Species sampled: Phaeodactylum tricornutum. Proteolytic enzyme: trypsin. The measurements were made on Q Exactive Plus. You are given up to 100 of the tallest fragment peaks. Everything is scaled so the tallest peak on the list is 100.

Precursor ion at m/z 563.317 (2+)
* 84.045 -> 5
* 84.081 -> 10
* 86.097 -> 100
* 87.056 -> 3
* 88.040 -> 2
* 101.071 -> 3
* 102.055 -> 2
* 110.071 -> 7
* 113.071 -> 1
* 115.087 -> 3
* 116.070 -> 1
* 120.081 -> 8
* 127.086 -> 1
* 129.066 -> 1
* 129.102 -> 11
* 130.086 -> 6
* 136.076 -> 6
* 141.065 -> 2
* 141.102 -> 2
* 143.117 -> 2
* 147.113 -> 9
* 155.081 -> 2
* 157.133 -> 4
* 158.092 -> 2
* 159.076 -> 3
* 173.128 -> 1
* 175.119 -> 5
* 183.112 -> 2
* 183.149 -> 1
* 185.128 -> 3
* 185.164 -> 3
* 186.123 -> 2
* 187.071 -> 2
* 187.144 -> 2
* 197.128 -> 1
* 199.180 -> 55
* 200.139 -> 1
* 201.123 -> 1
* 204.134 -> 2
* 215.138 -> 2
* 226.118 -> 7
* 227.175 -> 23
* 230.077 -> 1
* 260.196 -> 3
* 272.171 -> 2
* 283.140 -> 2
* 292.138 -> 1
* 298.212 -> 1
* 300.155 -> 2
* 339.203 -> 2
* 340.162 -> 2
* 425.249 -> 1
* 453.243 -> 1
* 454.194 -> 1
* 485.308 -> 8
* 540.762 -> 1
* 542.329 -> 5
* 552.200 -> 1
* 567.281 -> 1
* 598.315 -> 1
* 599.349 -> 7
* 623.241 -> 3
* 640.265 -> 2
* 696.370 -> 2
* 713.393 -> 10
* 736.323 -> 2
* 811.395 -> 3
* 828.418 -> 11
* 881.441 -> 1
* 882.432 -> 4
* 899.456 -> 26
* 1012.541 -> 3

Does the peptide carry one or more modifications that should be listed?
None to report.

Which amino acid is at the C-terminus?
Lysine (K)

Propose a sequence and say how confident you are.
LLADNGGPQIK (0.99)

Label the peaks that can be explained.
immonium L/I at 86.097; a2 at 199.180; y9 at 899.456; b2 at 227.175; y1-H2O at 129.102; y8 at 828.418; immonium K-NH3 at 84.081; y7 at 713.393; y1 at 147.113; y4 at 485.308; internal PQ at 226.118; y6 at 599.349; y1-NH3 at 130.086; immonium Q-NH3 at 84.045; y5 at 542.329; internal LA-CO at 157.133; y9-NH3 at 882.432; immonium Q at 101.071; y2 at 260.196; y10 at 1012.541; internal LA at 185.128; internal AD-CO at 159.076; immonium N at 87.056; y8-NH3 at 811.395; internal PQI at 339.203; internal AD at 187.071; internal GPQ at 283.140; y7-NH3 at 696.370; internal GGPQ at 340.162; internal LAD at 300.155; internal GP at 155.081; immonium D at 88.040; internal GP-CO at 127.086; b3 at 298.212; b6-NH3 at 567.281; y9-H2O at 881.441; internal DN at 230.077

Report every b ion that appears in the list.
b2 and b3.

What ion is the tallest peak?
The signal at m/z 86.097 corresponds to immonium L/I, namely the immonium ion of leucine or isoleucine.

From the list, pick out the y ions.
y1, y2, y4, y5, y6, y7, y8, y9 and y10.

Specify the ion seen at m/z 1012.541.
Assignment for m/z 1012.541: y10, i.e. the last 10 residues (LADNGGPQIK), charge 1+.